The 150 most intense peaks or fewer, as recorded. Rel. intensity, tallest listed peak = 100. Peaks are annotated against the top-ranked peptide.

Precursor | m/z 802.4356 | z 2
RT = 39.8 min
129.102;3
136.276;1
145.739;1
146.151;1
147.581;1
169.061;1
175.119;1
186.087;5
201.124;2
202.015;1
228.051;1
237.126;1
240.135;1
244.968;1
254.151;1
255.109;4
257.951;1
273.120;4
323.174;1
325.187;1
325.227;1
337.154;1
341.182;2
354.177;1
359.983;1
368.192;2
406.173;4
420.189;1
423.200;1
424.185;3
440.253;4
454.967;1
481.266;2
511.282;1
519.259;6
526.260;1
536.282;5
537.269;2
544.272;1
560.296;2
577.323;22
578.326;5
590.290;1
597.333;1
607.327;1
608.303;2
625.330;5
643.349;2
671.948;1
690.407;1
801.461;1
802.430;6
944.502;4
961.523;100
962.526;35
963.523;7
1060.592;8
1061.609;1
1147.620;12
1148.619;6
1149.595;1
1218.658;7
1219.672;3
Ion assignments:
- 175.119: y1
- 577.323: y5
- 690.407: y6
- 961.523: y9
- 481.266: y9^2+
- 1060.592: y10
- 1147.620: y11
- 1218.658: y12
- 186.087: b2
- 273.120: b3
- 544.272: b6
- 643.349: b7
- 560.296: y5-17
- 944.502: y9-17
- 169.061: b2-17
- 255.109: b3-18
- 368.192: b4-18
- 526.260: b6-18
- 625.330: b7-18
- 802.430: precursor^2+
- 201.124: int(SL)
- 578.326: y5 iso1
- 962.526: y9 iso1
- 963.523: y9 iso2
- 1148.619: y11 iso1
Best match: GQSLASVPSSLPPHAR
Confidence: 0.99
Mods: none; Monoisotopic mass: 1602.8478 Da; Cleavages seen: 9 of 15; Taxon: Homo sapiens; Neutral mass: 1602.857 Da; Stretches of unproven order: G1-Q2, P8-S10, P12-A15

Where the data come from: Material from Homo sapiens was analysed. Proteins were digested with trypsin. Fragmentation = HCD.